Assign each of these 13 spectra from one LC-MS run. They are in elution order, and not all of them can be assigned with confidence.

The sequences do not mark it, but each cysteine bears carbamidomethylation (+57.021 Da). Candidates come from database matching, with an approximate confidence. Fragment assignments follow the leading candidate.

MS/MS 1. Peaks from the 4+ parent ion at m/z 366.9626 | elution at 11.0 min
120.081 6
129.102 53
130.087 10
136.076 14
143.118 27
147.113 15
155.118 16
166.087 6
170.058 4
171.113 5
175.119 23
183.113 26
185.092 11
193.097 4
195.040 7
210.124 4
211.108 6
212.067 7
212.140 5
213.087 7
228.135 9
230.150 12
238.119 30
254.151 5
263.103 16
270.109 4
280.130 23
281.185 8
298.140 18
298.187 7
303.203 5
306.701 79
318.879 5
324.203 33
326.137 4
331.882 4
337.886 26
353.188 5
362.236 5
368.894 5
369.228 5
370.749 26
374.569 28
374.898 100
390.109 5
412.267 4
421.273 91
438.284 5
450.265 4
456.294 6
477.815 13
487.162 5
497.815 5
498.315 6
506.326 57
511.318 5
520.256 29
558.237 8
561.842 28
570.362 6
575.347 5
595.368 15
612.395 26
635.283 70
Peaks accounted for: 175.119 (y1 +R), 612.395 (y5), 306.701 (y5^2), 370.749 (y6^2 +K), 421.273 (y7^2 +T), 281.185 (y7^3), 477.815 (y8^2 +I), 318.879 (y8^3), 506.326 (y9^2 +G), 337.886 (y9^3), 561.842 (y10^2 +Q[Ammonia-loss]), 374.898 (y10^3), 498.315 (y4-17), 595.368 (y5-17), 298.187 (y5-17^2), 362.236 (y6-17^2), 412.267 (y7-18^2), 497.815 (y9-17^2), 212.067 (b2-18), 326.137 (b3-17), 143.118 (internal-GI-28), 171.113 (internal-GI), 212.140 (internal-TK-18), 228.135 (internal-NI), 230.150 (internal-TK), 438.284 (internal-PAIR)
Putative peptide: DNIQ[Ammonia-loss]GITKPAIRR, 0.50 or DN[Ammonia-loss]IQGITKPAIRR, 0.20
The fragments leave the site open.

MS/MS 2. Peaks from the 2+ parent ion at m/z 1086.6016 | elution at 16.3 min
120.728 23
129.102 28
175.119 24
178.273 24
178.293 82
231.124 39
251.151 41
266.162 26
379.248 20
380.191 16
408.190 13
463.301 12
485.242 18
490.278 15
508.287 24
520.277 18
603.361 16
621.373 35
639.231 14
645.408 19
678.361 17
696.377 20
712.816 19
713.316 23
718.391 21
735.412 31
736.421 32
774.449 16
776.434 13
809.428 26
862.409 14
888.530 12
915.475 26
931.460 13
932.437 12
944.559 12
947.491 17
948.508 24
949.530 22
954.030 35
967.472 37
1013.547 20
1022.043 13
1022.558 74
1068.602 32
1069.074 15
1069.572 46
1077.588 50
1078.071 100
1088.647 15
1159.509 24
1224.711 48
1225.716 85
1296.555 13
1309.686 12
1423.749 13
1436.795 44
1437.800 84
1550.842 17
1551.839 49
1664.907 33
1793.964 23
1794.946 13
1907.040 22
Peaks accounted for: 645.408 (y5), 774.449 (y6 +E), 1224.711 (y10), 1436.795 (y12 +PD), 1550.842 (y13 +N), 1022.043 (y17^2), 266.162 (b2 +KH), 379.248 (b3 +L), 508.287 (b4 +E), 621.373 (b5 +I), 735.412 (b6 +N), 947.491 (b8 +PD), 129.102 (y1-18), 1013.547 (y17-17^2), 490.278 (b4-18), 603.361 (b5-18), 718.391 (b6-17), 1077.588 (parent-17^2), 380.191 (internal-HLE), 736.421 (b6 M+1), 1225.716 (y10 M+1), 1437.800 (y12 M+1), 1551.839 (y13 M+1)
Putative peptide: KHLEINPDHSIIETLRQK via the M+1 peak, 0.98

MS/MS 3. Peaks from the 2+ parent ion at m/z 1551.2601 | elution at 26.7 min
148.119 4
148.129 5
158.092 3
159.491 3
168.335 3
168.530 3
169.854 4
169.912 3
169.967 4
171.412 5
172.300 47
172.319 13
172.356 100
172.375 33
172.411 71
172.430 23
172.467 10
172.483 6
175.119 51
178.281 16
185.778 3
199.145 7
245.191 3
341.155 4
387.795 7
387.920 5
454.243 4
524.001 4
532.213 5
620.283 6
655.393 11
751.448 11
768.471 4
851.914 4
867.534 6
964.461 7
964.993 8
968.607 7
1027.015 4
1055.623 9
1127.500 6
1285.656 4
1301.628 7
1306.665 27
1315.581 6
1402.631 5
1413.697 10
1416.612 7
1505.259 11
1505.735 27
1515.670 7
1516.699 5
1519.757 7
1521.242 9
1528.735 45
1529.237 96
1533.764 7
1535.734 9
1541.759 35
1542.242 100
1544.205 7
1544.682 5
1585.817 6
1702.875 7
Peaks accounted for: 175.119 (y1 +R), 620.283 (y5), 1127.500 (y9), 1315.581 (y11 +ST), 1416.612 (y12 +T), 1515.670 (y13 +V), 1301.628 (y22^2), 199.145 (b2 +VV), 655.393 (b6), 768.471 (b7 +L), 867.534 (b8 +V), 968.607 (b9 +T), 1055.623 (b10 +S), 1585.817 (b14), 158.092 (y1-17), 532.213 (y4-17), 751.448 (b7-17), 1541.759 (parent-18^2), 1542.242 (parent-17^2)
Putative peptide: VVVSNRLVTSPCCIVTSTYGWTANMER via the M+1 peak, 0.99

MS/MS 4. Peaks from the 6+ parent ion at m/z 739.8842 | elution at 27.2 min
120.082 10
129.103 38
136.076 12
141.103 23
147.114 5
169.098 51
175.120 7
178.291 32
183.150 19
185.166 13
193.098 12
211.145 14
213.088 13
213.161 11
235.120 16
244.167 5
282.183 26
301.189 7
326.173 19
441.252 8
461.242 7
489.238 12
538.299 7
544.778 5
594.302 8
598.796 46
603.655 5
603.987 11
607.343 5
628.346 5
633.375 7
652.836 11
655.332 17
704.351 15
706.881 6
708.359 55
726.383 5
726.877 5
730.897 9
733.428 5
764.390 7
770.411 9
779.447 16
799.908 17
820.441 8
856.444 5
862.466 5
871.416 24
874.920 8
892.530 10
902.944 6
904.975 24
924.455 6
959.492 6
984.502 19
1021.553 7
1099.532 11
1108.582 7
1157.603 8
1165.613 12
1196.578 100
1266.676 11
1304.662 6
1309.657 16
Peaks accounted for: 147.114 (y1 +K), 244.167 (y2 +P), 301.189 (y3 +G), 733.428 (y7), 862.466 (y8 +E), 1157.603 (y11 +GTH), 1304.662 (y12 +F), 652.836 (y12^2), 726.383 (y13^2 +F), 799.908 (y14^2 +F), 856.444 (y15^2 +I), 904.975 (y16^2 +P), 603.655 (y16^3), 704.351 (b12^2), 129.103 (y1-18), 193.098 (a2), 120.082 (imm F), 136.076 (imm Y), 603.987 (y16^3 M+1)
Putative peptide: GYPHWPARVDEVPDGAVKPPTN[Deamidated]KLPIFFFGTHETAFLGPK, 0.30

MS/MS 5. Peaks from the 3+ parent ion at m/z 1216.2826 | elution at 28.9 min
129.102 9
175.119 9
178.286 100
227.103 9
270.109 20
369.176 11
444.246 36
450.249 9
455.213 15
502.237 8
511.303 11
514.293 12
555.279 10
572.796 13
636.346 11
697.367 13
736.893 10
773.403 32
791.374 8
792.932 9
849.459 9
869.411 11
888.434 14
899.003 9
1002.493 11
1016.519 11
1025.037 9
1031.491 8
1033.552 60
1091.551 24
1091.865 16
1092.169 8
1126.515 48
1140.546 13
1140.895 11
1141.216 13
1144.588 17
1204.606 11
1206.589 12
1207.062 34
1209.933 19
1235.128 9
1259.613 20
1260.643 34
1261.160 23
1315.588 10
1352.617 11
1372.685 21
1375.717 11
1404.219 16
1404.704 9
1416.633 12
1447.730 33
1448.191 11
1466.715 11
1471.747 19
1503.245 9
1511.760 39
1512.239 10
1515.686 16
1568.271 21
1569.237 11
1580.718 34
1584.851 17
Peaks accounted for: 175.119 (y1 +R), 450.249 (y3 +FQ), 636.346 (y5 +SV), 773.403 (y6 +H), 888.434 (y7 +D), 1016.519 (y8 +K), 1144.588 (y9 +Q), 572.796 (y9^2), 1259.613 (y10 +D), 1372.685 (y11 +L), 1471.747 (y12 +V), 1584.851 (y13 +I), 792.932 (y13^2), 849.459 (y14^2 +I), 899.003 (y15^2 +V), 1033.552 (y18^2 +PGD), 1260.643 (y22^2), 1568.271 (y28^2), 1140.546 (y30^3 +FH), 511.303 (b4), 697.367 (b6 +GE), 869.411 (b8 +GD), 1126.515 (b10 +QE), 1352.617 (b12 +PE), 1580.718 (b14 +LD), 1031.491 (b19^2), 1025.037 (y18-17^2), 1466.715 (y26-17^2), 1209.933 (parent-18^3), 227.103 (internal-EP), 270.109 (internal-DPG), 369.176 (internal-PGDV), 455.213 (internal-PELD)
Putative peptide: ILFHGEGDQEPELDPGDVIIVLDQKDHSVFQR via the M+1 peak, 0.99

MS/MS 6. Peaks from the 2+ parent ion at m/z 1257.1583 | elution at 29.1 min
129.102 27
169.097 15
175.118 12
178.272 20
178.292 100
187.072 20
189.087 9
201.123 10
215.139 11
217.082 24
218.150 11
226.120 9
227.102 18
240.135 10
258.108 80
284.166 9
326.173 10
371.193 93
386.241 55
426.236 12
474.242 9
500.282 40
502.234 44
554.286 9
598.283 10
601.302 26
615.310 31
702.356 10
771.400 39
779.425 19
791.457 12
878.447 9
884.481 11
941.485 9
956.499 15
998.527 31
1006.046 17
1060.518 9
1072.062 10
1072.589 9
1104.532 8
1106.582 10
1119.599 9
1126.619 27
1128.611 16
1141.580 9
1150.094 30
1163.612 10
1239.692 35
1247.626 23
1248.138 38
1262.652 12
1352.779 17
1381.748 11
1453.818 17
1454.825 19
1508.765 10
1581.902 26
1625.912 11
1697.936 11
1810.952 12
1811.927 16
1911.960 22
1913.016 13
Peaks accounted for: 218.150 (y2 +AK), 386.241 (y4 +PA), 500.282 (y5 +N), 615.310 (y6 +D), 771.400 (y8 +GV), 884.481 (y9 +I), 998.527 (y10 +N), 1126.619 (y11 +K), 1239.692 (y12 +L), 1352.779 (y13 +I), 1453.818 (y14 +T), 1581.902 (y16 +GA), 791.457 (y16^2), 1810.952 (y18 +ND), 956.499 (y19^2 +T), 1006.046 (y20^2 +V), 1163.612 (y23^2 +ALM), 187.072 (b2 +DA), 258.108 (b3 +A), 371.193 (b4 +L), 502.234 (b5 +M), 601.302 (b6 +V), 702.356 (b7 +T), 129.102 (y1-18), 201.123 (y2-17), 598.283 (y6-17), 1119.599 (y22-17^2), 474.242 (a5), 1248.138 (parent-17^2), 169.097 (internal-PA), 215.139 (internal-TI), 240.135 (internal-PAA), 1454.825 (y14 M+1)
Putative peptide: DAALMVTNDGATILKNIGVDNPAAK via the M+1 peak, 0.99

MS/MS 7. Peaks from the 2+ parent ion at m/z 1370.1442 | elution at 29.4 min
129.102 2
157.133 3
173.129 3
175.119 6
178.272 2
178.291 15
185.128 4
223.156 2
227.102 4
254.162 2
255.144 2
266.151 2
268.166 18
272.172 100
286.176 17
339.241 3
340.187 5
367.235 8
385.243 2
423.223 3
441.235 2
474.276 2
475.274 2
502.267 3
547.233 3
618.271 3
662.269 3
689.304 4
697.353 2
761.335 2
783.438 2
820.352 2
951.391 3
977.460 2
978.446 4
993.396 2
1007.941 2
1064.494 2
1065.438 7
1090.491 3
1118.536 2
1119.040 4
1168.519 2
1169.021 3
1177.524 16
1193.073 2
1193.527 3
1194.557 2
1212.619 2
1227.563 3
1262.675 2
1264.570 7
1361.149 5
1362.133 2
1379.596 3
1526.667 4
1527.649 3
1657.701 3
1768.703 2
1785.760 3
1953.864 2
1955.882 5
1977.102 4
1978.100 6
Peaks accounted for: 175.119 (y1 +R), 272.172 (y2 +P), 547.233 (y4 +CD), 618.271 (y5 +A), 689.304 (y6 +A), 820.352 (y7 +M), 951.391 (y8 +M), 1065.438 (y9 +N), 1193.527 (y10 +K), 1264.570 (y11 +A), 1379.596 (y12 +D), 1526.667 (y13 +F), 1657.701 (y14 +M), 1785.760 (y15 +Q), 1007.941 (y17^2 +TQ), 1064.494 (y18^2 +L), 1177.524 (y20^2 +PE), 185.128 (b2 +AL), 286.176 (b3 +T), 385.243 (b4 +V), 1212.619 (b11), 254.162 (y2-18), 255.144 (y2-17), 1768.703 (y15-17), 1168.519 (y20-18^2), 1169.021 (y20-17^2), 268.166 (b3-18), 367.235 (b4-18), 157.133 (a2), 1361.149 (parent-17^2), 227.102 (internal-PE), 340.187 (internal-PEL), 441.235 (internal-PELT), 697.353 (internal-PELTQQ)
Putative peptide: ALTVPELTQQMFDAKNMMAACDPR via the M+1 peak, 0.99

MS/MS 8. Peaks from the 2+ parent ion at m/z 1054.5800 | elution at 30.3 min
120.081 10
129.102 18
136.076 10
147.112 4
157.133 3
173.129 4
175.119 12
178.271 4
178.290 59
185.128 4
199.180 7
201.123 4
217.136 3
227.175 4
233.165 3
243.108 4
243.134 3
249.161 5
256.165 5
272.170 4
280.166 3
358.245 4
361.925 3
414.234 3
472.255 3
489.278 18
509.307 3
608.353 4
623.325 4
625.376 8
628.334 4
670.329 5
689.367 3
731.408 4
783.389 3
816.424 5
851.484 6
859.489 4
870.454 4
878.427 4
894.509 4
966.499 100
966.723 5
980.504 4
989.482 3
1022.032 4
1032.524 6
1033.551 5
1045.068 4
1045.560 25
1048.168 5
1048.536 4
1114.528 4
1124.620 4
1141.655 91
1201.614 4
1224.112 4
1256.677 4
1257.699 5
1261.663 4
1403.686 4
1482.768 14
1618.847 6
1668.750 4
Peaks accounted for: 175.119 (y1 +R), 489.278 (y4 +SLN), 731.408 (y6 +LE), 1141.655 (y10), 1256.677 (y11 +D), 1482.768 (y13 +PE), 227.175 (b2 +IL), 625.376 (b5 +NQR), 966.499 (b8 +PED), 472.255 (y4-17), 1124.620 (y10-17), 608.353 (b5-17), 623.325 (b11-18^2), 199.180 (a2), 1045.068 (parent-18^2), 1045.560 (parent-17^2), 173.129 (internal-LS-28), 201.123 (internal-LS), 243.108 (internal-NQ), 243.134 (internal-LE)
Putative peptide: ILNQRPEDPLSILESLNR via the M+1 peak, 0.90

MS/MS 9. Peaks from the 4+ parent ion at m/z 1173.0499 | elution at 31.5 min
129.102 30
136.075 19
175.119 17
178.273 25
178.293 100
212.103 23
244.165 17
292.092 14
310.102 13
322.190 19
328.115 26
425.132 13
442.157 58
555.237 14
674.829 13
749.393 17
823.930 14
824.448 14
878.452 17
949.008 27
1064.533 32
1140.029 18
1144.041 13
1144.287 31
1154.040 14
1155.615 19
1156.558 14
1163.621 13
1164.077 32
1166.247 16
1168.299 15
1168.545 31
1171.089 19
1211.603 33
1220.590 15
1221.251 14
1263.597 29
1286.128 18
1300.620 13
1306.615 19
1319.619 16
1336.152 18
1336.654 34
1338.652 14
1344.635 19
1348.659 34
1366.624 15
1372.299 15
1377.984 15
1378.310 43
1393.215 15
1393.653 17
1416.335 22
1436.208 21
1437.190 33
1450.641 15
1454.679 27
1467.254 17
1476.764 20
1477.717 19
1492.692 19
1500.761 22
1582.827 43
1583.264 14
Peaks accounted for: 175.119 (y1 +R), 322.190 (y2 +F), 749.393 (y6), 1064.533 (y9 +SVE), 1211.603 (y10 +F), 1348.659 (y11 +H), 674.829 (y11^2), 1476.764 (y12 +K), 823.930 (y14^2 +AV), 949.008 (y16^2 +HL), 1171.089 (y19^2 +WEE), 1336.152 (y22^2 +TND), 1436.208 (y24^2 +SL), 1377.984 (y34^3), 212.103 (b2 +NP), 442.157 (b4 +DD), 555.237 (b5 +I), 310.102 (b3-17), 425.132 (b4-17), 328.115 (internal-PDD), 136.075 (imm Y), 1336.654 (y22^2 M+1), 1378.310 (y34^3 M+1)
Putative peptide: NPDDITNEEYGEFYKSLTNDWEEHLAVKHFSVEGQLEFR via the M+3 peak, 0.85

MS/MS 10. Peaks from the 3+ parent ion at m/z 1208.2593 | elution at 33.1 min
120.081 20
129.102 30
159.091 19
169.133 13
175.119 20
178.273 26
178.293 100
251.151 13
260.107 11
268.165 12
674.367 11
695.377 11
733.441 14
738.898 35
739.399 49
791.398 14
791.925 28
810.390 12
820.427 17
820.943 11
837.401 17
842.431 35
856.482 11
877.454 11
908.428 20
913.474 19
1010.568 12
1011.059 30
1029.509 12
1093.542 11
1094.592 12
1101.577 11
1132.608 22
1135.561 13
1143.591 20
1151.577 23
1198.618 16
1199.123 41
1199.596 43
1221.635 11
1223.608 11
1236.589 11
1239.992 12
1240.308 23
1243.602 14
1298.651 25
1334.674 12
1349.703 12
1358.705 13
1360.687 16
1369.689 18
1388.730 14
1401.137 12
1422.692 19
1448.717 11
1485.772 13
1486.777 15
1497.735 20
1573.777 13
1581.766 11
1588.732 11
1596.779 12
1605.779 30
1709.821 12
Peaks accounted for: 837.401 (y8), 908.428 (y9 +A), 1135.561 (y11 +NI), 1236.589 (y12 +T), 1349.703 (y13 +L), 1243.602 (b22^2), 129.102 (y1-18), 1709.821 (b15-18), 120.081 (imm F), 159.091 (imm W)
Putative peptide: FVSFLGKTDCSPIQFESAWALTNIASGTSEQTK via the M+2 peak, 0.55

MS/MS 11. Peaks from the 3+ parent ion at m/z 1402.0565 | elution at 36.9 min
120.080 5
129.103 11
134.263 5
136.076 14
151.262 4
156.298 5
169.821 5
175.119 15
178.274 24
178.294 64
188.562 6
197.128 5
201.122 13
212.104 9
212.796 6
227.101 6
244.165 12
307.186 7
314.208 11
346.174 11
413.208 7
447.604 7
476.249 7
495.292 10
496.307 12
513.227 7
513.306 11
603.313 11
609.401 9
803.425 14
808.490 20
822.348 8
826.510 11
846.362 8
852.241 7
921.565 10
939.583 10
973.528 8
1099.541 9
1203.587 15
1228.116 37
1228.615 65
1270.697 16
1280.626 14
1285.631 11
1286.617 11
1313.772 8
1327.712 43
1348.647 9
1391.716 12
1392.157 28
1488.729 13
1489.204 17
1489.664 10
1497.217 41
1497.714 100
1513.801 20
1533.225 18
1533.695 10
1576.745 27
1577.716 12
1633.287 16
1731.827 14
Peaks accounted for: 175.119 (y1 +R), 476.249 (y4 +ETA), 1203.587 (y11), 1228.615 (y22^2), 1392.157 (y25^2 +PDD), 1497.714 (y27^2 +PN), 1533.225 (y28^2 +A), 1576.745 (y29^2 +S), 1633.287 (y30^2 +L), 201.122 (b2 +TV), 314.208 (b3 +L), 826.510 (b8), 939.583 (b9 +L), 1488.729 (y27-18^2), 1489.204 (y27-17^2), 496.307 (b5-18), 609.401 (b6-18), 808.490 (b8-18), 921.565 (b9-18), 212.104 (internal-PN)
Putative peptide: TVLLSIQALLSAPNPDDPLAN[Deamidated]DVAEQWKTNEAQAIETAR, 0.25 or TVLLSIQALLSAPN[Deamidated]PDDPLANDVAEQWKTNEAQAIETAR, 0.20 or TVLLSIQALLSAPNPDDPLANDVAEQ[Deamidated]WKTNEAQAIETAR, 0.15
The fragments leave the site open.

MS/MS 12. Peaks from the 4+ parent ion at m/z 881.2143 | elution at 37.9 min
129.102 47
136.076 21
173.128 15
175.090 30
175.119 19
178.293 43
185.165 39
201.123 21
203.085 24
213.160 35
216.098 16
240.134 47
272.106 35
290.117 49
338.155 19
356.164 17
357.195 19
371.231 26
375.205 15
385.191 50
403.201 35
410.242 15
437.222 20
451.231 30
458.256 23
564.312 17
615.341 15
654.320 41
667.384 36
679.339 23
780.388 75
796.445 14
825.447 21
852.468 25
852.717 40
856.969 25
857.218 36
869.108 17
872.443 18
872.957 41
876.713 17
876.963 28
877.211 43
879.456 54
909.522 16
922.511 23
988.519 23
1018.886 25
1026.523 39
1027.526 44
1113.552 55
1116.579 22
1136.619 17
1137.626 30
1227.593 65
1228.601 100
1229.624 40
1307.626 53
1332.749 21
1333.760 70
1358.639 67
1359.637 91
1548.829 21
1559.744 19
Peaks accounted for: 825.447 (y7), 988.519 (y8 +Y), 1116.579 (y9 +Q), 615.341 (y10^2 +I), 922.511 (y16^2), 371.231 (b3 +EKI), 458.256 (b4 +S), 129.102 (y1-18), 201.123 (y2-17), 240.134 (b2-18), 876.713 (parent-18^4), 876.963 (parent-17^4), 136.076 (imm Y), 877.211 (parent-17^4 M+1)
Putative peptide: EKISPS[Phospho]TDSLAKDLIVSALMLIQYHLTQQAK, 0.20 or EKIS[Phospho]PSTDSLAKDLIVSALMLIQYHLTQQAK, 0.20 or EKISPSTDS[Phospho]LAKDLIVSALMLIQYHLTQQAK, 0.15
The fragments leave the site open.

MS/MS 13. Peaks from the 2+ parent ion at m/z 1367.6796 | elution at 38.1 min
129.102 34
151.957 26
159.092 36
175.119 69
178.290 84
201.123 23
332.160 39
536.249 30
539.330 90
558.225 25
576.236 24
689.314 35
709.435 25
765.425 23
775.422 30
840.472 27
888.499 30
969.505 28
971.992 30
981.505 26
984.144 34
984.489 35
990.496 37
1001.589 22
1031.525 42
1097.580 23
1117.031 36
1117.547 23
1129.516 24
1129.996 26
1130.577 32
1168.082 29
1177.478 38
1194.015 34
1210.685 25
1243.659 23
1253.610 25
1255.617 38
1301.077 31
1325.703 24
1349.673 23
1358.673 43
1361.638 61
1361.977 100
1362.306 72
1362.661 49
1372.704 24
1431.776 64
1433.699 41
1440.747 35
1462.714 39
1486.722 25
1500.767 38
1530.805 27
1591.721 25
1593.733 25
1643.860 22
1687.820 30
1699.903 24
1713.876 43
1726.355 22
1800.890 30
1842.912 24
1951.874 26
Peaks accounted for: 175.119 (y1 +R), 539.330 (y5), 709.435 (y7 +GI), 840.472 (y8 +M), 969.505 (y9 +E), 1210.685 (y11 +LK), 1325.703 (y12 +D), 1440.747 (y13 +D), 1800.890 (y16 +CTV), 576.236 (b5), 689.314 (b6 +L), 558.225 (b5-18), 201.123 (a2), 332.160 (a3), 1358.673 (parent-17^2)
Putative peptide: IDMESLLMCTVDDLKEMGIPLGPR via the M+1 peak, 0.90

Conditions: The sample comes from Mus musculus. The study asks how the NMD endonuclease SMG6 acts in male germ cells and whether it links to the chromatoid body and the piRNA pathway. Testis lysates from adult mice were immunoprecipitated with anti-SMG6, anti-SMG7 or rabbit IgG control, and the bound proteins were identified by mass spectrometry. Enzymatic digestion was performed using trypsin. Run on LTQ Orbitrap Elite, fragmented with HCD.